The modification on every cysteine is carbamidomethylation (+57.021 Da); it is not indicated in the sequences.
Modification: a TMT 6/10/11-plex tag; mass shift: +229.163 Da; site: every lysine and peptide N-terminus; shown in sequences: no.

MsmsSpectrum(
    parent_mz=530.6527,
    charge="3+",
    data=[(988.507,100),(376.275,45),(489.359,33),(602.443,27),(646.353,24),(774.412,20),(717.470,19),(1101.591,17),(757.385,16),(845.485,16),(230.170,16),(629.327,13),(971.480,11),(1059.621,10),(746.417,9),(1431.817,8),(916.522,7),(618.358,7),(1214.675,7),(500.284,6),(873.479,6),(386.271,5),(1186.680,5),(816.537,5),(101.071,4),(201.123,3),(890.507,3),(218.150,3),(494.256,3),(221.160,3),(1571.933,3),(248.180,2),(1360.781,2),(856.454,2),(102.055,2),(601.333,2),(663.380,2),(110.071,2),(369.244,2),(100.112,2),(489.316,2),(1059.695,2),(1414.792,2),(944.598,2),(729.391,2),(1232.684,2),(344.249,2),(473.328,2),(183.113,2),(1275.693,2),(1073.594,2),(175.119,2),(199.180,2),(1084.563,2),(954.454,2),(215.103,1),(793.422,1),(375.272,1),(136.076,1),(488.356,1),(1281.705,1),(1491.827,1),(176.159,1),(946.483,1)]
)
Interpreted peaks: y1 +K (376.275) | y2 +I (489.359) | y3 +L (602.443) | y4 +D (717.470) | y5 +V (816.537) | y6 +Q (944.598) | b1 +R (386.271) | b3 +ME (646.353) | b4 +Q (774.412) | b5 +V (873.479) | b6 +D (988.507) | b7 +L (1101.591) | b8 +I (1214.675) | b2-NH3 (500.284) | b3-NH3 (629.327) | b4-NH3 (757.385) | b5-NH3 (856.454) | b6-NH3 (971.480) | b7-NH3 (1084.563) | a2 (489.316) | a3 (618.358) | a4 (746.417) | a5 (845.485) | a7 (1073.594) | a8 (1186.680) | int VD (215.103) | immonium Q (101.071) | immonium E (102.055) | cleaved tag (230.170)
Plausible peptides:
- RMEQVDLIK (99%)
Theoretical neutral mass: 1588.9376 Da; Matched intensity: 83%; Bonds covered: 7 of 8; Observed mass: 1588.936 Da

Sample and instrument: This sample is of Staphylococcus aureus origin. Conditions of this sample: tmt mix: ticagrelor doses and temperatures (2D thermal proteome profiling). Digestion was done with trypsin. Acquisition instrument: Q Exactive.